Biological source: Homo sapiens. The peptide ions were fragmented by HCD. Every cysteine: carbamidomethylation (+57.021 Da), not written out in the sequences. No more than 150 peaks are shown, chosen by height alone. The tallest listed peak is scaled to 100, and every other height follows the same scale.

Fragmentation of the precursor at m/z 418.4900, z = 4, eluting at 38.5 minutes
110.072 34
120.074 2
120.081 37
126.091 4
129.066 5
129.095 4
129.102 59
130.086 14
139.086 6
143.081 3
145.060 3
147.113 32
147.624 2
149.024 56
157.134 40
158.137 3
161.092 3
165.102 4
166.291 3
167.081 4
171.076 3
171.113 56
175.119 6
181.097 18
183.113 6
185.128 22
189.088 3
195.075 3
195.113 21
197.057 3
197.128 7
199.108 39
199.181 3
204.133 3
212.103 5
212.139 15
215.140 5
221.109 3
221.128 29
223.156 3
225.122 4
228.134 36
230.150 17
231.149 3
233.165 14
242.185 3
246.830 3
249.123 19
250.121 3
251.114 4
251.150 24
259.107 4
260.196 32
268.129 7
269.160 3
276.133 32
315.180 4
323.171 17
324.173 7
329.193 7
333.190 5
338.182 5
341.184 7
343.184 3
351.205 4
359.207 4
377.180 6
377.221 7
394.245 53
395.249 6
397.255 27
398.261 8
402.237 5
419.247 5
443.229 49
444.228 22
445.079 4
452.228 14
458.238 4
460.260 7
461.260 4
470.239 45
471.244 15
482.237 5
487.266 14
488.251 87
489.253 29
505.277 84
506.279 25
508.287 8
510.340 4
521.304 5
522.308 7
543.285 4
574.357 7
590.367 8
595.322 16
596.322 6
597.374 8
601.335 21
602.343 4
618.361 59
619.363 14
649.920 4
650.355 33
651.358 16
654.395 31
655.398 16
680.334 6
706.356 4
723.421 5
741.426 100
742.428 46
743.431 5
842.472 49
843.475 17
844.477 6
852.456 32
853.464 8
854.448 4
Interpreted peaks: 147.113 y1 +K, 260.196 y2 +L, 397.255 y3 +H, 510.340 y4 +L, 597.374 y5 +S, 654.395 y6 +G, 741.426 y7 +S, 842.472 y8 +T, 230.150 b2 +KT, 377.221 b3 +F, 505.277 b4 +Q, 618.361 b5 +I, 129.102 y1-H2O, 130.086 y1-NH3, 242.185 y2-H2O, 723.421 y7-H2O, 212.139 b2-H2O, 359.207 b3-H2O, 487.266 b4-H2O, 488.251 b4-NH3, 601.335 b5-NH3, 590.367 a5, 145.060 int(SG), 161.092 int(TS-CO), 171.076 int(TS-H2O), 171.113 int(PT-CO), 181.097 int(PT-H2O), 189.088 int(TS), 199.108 int(PT), 212.103 int(NP), 221.128 int(TF-CO), 223.156 int(LH-CO), 228.134 int(IN), 249.123 int(TF), 251.150 int(LH), 276.133 int(FQ), 338.182 int(SLH), 377.180 int(TFQ), 110.072 immonium H, 120.081 immonium F, 398.261 y3 M+1, 489.253 b4-NH3 M+1, 506.279 b4 M+1, 602.343 b5-NH3 M+1, 619.363 b5 M+1, 655.398 y6 M+1, 742.428 y7 M+1, 743.431 y7 M+2, 843.475 y8 M+1, 844.477 y8 M+2
Interpretation: KTFQINPTSGSLHLK [good, 90%]
Formula: C75H123N21O22 | Calculated mass: 1669.9152 Da | Bond coverage: 12 of 14 | Taxon: Homo sapiens | Precursor neutral mass: 1669.931 Da | Residues the ladder does not order: K1-T2, N6-P7